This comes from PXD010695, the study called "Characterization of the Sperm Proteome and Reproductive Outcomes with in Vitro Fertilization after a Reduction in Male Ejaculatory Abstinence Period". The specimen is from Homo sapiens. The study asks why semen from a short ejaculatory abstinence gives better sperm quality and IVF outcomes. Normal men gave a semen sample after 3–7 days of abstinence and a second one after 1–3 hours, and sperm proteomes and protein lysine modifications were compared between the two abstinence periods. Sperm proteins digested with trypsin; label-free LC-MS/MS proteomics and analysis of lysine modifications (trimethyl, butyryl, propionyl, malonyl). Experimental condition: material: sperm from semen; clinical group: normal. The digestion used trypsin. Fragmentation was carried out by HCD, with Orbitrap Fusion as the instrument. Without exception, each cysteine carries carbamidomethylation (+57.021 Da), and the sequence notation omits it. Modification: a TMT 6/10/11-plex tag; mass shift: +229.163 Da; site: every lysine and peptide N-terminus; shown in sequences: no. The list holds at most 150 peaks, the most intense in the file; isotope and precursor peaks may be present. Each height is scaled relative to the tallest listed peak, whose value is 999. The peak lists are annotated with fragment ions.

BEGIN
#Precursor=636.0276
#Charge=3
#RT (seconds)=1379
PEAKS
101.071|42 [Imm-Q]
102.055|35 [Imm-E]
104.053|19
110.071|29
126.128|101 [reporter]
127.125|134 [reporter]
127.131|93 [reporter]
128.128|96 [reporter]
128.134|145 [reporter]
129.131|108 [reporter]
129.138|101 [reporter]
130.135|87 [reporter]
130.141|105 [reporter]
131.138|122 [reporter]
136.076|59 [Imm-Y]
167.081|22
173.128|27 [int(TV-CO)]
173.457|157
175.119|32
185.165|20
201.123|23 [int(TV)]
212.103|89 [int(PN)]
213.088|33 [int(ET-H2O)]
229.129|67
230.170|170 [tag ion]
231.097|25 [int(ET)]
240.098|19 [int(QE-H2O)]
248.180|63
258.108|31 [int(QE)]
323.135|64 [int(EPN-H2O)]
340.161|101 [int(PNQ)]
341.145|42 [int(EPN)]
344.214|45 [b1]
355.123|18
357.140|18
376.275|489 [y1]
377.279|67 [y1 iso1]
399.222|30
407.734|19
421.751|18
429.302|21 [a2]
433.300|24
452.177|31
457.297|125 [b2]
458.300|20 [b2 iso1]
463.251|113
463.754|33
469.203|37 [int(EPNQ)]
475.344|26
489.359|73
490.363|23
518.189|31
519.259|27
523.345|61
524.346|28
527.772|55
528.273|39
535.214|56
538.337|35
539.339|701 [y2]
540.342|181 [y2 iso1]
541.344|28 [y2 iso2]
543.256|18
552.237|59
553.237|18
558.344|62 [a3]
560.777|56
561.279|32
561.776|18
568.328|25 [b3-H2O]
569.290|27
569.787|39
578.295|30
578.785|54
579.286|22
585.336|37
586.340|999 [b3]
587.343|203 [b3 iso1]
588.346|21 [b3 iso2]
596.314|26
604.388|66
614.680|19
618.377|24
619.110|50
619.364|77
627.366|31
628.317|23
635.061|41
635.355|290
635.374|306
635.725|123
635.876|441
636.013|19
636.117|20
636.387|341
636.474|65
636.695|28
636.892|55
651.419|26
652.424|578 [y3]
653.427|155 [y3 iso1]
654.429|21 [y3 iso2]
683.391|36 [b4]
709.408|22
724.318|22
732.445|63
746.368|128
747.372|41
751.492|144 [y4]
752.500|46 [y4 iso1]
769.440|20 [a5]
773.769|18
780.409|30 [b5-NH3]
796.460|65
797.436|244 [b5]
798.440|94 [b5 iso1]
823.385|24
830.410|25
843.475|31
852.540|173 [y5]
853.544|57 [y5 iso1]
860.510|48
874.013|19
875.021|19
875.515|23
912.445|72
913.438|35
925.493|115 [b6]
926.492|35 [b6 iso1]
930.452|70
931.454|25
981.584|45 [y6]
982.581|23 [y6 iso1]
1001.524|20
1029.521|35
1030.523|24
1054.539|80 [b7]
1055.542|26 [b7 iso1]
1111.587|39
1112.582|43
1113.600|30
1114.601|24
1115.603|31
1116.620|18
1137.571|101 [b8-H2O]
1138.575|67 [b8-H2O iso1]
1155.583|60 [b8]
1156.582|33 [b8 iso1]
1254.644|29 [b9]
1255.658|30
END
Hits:
- NLEPNQETVIYK 0.99
Calculated monoisotopic mass: 1905.0613 Da
Matched intensity: 60%
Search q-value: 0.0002
Protein match: Uncharacterized protein SPEM3 (SPEM3, A0A1B0GUW6)
Position in protein: 809-820
Protein's organism: Homo sapiens
Measured neutral mass: 1905.061 Da